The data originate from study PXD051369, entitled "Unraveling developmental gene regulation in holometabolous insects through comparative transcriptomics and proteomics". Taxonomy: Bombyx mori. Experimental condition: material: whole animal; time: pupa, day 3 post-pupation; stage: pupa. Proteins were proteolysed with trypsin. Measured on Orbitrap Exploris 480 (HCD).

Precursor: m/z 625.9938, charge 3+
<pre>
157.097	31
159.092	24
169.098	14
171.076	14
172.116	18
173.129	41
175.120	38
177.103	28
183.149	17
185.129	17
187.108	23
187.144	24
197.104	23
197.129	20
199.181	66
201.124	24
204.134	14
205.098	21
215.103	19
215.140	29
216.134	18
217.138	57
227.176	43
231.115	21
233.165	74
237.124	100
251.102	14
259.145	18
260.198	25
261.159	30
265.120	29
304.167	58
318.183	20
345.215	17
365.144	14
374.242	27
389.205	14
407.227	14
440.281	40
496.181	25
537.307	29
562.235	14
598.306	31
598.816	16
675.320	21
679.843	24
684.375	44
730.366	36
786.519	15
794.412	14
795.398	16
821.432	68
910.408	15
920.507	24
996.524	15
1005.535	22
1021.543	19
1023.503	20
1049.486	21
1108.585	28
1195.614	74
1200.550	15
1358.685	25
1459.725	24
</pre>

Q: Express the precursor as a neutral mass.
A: 1874.960 Da. Working: subtract the proton mass 1.00728 from the m/z, then multiply by 3.

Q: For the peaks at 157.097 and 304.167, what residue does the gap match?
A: Gap: 147.070 | Match: phenylalanine (F) | Residue mass: 147.068

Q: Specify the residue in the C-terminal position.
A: Lysine, symbol K.

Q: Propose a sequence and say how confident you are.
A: VGFITYSSTVHFYNIK [99%]

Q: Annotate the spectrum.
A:
ion	m/z
b2	157.097
y2	260.198
b3	304.167
internal GFI	318.183
y3	374.242
y4	537.307
y10^2	598.306
y11^2	679.843
y5	684.375
y12^2	730.366
y6	821.432
y7	920.507
y8	1021.543
y9	1108.585
y10	1195.614
y11	1358.685
y12	1459.725

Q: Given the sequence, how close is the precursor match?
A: m/z calculated: 625.9928. Resulting error: +1.5 ppm.

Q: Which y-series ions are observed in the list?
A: y2, y3, y4, y5, y6, y7, y8, y9, y10, y11 and y12.

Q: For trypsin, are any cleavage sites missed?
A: No, none.

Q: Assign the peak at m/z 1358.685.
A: The m/z 1358.685 peak is y11, meaning the last 11 residues (YSSTVHFYNIK), charge 1+.